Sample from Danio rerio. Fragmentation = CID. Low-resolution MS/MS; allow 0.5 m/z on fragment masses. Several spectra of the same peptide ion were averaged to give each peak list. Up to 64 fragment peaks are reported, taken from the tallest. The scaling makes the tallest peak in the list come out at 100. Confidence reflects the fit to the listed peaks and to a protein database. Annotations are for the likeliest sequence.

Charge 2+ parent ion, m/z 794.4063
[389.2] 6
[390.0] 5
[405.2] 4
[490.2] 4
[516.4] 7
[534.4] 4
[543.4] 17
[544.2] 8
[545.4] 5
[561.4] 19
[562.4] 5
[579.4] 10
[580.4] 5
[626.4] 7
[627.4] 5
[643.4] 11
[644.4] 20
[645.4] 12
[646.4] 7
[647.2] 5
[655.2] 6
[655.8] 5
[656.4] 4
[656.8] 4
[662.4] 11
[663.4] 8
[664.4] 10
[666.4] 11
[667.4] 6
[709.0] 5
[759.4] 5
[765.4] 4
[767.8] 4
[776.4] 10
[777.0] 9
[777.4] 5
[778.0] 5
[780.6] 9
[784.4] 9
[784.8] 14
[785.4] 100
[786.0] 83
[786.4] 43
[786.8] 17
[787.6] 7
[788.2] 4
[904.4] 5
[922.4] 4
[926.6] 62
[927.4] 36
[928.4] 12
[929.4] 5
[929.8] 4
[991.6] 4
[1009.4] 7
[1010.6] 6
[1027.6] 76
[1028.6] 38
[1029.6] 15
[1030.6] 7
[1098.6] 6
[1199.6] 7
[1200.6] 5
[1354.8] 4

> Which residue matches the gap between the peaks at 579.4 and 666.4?
Observed 87.0, residue mass 87.0, matched to serine (S).

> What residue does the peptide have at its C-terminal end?
Lysine [K].

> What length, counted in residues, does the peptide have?
Number of residues: 14.

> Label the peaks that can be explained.
  389.2 b3
  490.2 b4
  543.4 b5-18
  561.4 b5
  579.4 y5
  580.4 y5 13C
  644.4 b6-18
  662.4 b6
  664.4 y12^2
  666.4 y6
  667.4 y6 13C
  759.4 b7
  785.4 precursor-18^2
  922.4 b8
  926.6 y8
  927.4 y8 13C
  991.6 b9-18
  1027.6 y9
  1028.6 y9 13C
  1098.6 y10
  1199.6 y11
  1200.6 y11 13C
  1354.8 b12

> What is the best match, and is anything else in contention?
LFQTATPYSPTFSK, 99%